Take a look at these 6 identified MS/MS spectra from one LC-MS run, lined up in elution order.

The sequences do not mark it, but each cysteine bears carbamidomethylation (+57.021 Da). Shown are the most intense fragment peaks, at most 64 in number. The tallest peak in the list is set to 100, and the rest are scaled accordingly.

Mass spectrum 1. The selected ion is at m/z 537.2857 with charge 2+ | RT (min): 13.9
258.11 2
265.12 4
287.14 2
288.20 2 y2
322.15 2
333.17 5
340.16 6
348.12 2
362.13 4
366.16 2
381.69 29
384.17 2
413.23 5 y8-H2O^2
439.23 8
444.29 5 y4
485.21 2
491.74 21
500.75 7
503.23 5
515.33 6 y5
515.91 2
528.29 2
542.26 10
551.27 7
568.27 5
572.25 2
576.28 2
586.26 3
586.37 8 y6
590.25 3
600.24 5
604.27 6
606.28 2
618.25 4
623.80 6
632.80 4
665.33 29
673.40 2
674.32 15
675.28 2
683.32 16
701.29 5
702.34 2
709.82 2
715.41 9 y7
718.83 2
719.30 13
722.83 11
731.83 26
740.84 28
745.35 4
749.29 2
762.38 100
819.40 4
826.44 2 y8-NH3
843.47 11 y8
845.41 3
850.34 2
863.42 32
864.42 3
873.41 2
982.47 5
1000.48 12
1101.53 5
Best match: TEQEAAGVLR
Probability correct: 90%
Chemical formula: C44H76N14O17
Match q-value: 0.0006
Protein match: Valine--tRNA ligase (valS, Q1D3Z2)
Position in protein: 882-891
Taxon: Myxococcus xanthus
Measured neutral mass: 1072.557 Da
Residues the ladder does not order: T1-E2, G7-V8, L9-R10
Probable co-eluting peptide: MDTYTHTPPEYTR (3+), giving 348.12 b3, 439.23 y3, 568.27 y4, 665.33 y5, 749.29 b6, 762.38 y6, 850.34 b7, 863.42 y7, 1000.48 y8, 1101.53 y9

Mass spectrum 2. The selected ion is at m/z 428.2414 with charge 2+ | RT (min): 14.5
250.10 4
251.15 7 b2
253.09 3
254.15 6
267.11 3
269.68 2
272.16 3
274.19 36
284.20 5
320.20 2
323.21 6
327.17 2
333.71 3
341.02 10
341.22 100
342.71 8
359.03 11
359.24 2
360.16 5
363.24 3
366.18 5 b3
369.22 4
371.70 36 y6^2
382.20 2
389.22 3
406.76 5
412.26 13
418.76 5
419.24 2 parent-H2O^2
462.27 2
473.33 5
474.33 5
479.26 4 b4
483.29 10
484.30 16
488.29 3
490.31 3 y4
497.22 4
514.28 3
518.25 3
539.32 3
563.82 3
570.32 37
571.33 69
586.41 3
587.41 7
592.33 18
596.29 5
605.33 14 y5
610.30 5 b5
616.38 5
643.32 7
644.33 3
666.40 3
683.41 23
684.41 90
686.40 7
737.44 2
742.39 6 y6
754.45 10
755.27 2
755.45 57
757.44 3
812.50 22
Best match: IHDLMVK
Probability correct: 90%
Chemical formula: C38H66N10O10S
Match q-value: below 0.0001
Protein match: 2-oxoisovalerate dehydrogenase subunit alpha (MXAN_4564, Q1D3P1)
Position in protein: 25-31
Taxon: Myxococcus xanthus
Measured neutral mass: 854.468 Da
Residues the ladder does not order: V6-K7
Probable co-eluting peptide: VALSAAPPK (2+), giving 284.20 b3, 341.22 y3, 412.26 y4, 483.29 y5, 570.32 y6, 683.41 y7, 754.45 y8

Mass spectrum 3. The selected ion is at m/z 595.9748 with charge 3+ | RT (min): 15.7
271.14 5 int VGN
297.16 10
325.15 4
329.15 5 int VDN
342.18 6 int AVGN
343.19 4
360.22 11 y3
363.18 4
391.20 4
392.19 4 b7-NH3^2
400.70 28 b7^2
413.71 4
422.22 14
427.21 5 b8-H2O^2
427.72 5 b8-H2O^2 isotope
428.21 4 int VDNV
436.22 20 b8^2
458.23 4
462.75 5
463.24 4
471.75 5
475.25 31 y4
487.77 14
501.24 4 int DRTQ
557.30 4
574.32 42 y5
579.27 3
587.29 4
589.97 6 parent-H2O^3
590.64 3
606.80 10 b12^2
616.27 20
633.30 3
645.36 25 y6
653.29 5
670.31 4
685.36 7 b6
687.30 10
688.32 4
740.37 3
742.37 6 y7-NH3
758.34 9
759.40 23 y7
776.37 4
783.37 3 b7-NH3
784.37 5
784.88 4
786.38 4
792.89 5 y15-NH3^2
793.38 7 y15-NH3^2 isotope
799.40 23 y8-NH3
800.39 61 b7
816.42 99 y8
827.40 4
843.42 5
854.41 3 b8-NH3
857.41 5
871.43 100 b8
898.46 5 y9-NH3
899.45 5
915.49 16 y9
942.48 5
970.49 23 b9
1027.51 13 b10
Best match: AIDRTQDAVGNAVDNVK
Probability correct: 99%
Chemical formula: C73H124N24O28
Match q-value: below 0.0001
Protein match: DUF676 domain-containing protein (MXAN_2037, Q1DAQ6)
Position in protein: 21-37
Taxon: Myxococcus xanthus
Measured neutral mass: 1784.903 Da
Residues the ladder does not order: A1-Q6, N15-K17

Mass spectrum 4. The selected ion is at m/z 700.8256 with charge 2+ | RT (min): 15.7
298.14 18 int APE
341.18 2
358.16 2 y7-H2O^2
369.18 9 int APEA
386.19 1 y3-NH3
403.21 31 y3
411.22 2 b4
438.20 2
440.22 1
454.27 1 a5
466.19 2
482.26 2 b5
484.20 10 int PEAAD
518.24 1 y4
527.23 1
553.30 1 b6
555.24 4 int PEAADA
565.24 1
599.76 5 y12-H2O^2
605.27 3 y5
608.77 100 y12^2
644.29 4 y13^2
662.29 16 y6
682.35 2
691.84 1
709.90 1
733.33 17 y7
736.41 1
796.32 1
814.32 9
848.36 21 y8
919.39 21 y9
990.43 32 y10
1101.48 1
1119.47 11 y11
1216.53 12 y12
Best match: LAPEAADAGSDPMR
Probability correct: 99%
Chemical formula: C57H93N17O22S
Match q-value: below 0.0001
Protein match: arsenite-transporting ATPase (MXAN_4294, Q1D4F4)
Position in protein: 242-255
Taxon: Myxococcus xanthus
Measured neutral mass: 1399.637 Da
Residues the ladder does not order: P12-R14

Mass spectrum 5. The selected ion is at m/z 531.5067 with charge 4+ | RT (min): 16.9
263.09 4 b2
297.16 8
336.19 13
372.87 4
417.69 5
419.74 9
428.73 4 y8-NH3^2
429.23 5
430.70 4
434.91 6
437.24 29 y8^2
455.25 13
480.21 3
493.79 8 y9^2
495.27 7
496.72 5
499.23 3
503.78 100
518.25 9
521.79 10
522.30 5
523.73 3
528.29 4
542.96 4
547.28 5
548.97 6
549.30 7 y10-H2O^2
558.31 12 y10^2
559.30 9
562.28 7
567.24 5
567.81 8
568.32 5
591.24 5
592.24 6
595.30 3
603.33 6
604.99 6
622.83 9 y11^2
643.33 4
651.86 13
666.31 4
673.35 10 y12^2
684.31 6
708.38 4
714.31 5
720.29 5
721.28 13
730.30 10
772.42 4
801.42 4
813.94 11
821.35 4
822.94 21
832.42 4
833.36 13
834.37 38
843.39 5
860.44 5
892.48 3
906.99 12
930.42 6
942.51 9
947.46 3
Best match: MMTPDTTTEELPGGPHRPR
Probability correct: 90%
Chemical formula: C88H143N27O30S2
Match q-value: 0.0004
Protein match: Serine/threonine protein kinase (MXAN_7371, Q1CVU5)
Position in protein: 1-19
Taxon: Myxococcus xanthus
Measured neutral mass: 2121.998 Da
Residues the ladder does not order: T3-T7, P12-R19

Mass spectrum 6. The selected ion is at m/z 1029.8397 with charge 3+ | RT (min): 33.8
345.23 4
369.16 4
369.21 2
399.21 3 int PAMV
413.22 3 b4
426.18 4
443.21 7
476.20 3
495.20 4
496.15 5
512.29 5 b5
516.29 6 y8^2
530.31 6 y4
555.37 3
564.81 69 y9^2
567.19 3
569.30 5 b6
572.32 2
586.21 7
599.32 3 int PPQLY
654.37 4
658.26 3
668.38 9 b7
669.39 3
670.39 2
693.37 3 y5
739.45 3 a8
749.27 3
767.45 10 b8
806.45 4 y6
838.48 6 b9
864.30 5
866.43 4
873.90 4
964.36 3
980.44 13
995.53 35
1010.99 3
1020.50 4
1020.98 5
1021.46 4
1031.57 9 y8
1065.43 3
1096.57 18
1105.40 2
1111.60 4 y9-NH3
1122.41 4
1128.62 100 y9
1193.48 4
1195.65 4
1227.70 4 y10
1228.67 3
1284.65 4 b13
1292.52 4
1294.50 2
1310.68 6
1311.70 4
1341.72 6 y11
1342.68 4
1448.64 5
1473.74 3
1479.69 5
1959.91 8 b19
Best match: LPAMVGVVAGTCQGCNMNVPPQLYNQLR
Probability correct: 99%
Chemical formula: C131H215N39O39S4
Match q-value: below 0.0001
Protein match: Uncharacterized protein (MXAN_5727, Q1D0F8)
Position in protein: 187-214
Taxon: Myxococcus xanthus
Measured neutral mass: 3086.497 Da
Residues the ladder does not order: L1-M4, G10-Q13, G14-M17, P21-Q22, N25-R28

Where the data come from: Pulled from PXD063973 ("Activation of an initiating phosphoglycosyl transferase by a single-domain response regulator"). Sampled organism(s): Myxococcus xanthus DK 1622. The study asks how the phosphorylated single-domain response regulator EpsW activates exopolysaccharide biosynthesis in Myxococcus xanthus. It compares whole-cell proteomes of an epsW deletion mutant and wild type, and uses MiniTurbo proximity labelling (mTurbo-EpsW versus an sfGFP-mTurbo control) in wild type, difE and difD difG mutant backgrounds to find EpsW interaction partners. Experimental condition: strain: DK1622 background; material: cells. Enzymatic digestion was performed using trypsin. The fragmentation method was HCD, and the measurements were made on Orbitrap Exploris 480.